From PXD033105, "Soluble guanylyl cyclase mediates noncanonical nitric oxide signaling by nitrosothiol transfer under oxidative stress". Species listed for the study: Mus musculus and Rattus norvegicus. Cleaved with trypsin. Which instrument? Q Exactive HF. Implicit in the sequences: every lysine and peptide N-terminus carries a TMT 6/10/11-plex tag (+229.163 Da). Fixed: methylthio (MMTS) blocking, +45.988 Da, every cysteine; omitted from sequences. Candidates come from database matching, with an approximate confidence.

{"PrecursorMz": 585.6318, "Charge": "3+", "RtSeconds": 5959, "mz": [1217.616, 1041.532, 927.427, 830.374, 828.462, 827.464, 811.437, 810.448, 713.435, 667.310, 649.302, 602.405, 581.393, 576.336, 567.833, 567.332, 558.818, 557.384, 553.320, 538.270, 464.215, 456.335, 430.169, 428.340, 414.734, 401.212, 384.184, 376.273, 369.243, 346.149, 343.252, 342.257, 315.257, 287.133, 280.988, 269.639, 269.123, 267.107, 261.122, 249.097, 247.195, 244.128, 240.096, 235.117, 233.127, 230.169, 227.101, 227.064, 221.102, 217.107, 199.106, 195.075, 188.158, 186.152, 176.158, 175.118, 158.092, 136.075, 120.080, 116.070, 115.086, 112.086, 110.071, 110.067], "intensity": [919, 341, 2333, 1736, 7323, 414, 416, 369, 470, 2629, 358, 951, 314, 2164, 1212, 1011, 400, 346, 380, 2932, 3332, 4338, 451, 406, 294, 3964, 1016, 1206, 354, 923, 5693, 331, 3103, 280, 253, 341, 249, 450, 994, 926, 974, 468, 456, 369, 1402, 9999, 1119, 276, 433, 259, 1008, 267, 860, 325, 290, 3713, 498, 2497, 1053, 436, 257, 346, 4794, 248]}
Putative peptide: LIEQDPYEHPER
Match confidence: 0.99
Could also be: none in contention
Modifications: only the fixed ones
Chemical formula: C75[13C]4H120N19[15N]O25
Calculated mass: 1753.8838 Da
Intensity explained: 79%
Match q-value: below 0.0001
Precursor neutral mass: 1753.874 Da
Residues the ladder does not order: E3-Q4, P10-E11
Annotated peaks:
175.118,y1
401.212,y3
538.270,y4
269.639,y4++
667.310,y5
830.374,y6
927.427,y7
464.215,y7++
343.252,b1
456.335,b2
713.435,b4
828.462,b5
1217.616,b8
158.092,y1-NH3
287.133,y2-NH3
384.184,y3-NH3
261.122,y4-NH3++
649.302,y5-H2O
810.448,b5-H2O
811.437,b5-NH3
315.257,a1
428.340,a2
557.384,a3
199.106,internal-PE-CO
227.101,internal-PE
235.117,internal-HP
249.097,internal-EH-H2O
267.107,internal-EH
430.169,internal-YEH
110.071,imm H
112.086,imm R-NH3
136.075,imm Y
230.169,intact tag